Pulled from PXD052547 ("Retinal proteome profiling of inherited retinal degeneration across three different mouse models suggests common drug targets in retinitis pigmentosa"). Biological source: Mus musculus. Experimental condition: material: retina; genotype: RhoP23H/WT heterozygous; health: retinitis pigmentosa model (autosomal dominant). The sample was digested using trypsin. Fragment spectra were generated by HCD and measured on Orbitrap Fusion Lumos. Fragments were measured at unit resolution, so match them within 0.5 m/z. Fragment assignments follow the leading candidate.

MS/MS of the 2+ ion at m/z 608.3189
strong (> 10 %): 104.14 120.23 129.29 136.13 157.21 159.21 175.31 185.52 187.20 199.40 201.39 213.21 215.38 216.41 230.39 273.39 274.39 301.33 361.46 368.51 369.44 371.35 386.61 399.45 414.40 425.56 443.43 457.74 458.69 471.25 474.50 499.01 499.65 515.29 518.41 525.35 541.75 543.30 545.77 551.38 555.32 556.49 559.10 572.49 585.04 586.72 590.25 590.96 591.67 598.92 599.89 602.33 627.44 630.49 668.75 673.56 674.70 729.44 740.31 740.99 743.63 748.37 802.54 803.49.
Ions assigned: 175.31 -> y1, 274.39 -> y2, 361.46 -> y3, 474.50 -> y4, 673.56 -> y6, 802.54 -> y7, 230.39 -> b3, 301.33 -> b4, 414.40 -> b5, 273.39 -> a4, 674.70 -> y6 M+1, 803.49 -> y7 M+1
Best hit: GGDALEQALSVR
Reliability: 0.99
Molecular formula: C50H86N16O19
Theoretical neutral mass: 1214.6255 Da
Mass error: -1.9 ppm
Share of listed intensity explained: 27%
Bonds covered: 8 of 11
Protein's organism: Mus musculus
Precursor neutral mass: 1214.623 Da
Stretches of unproven order: G1-D3, Q7-A8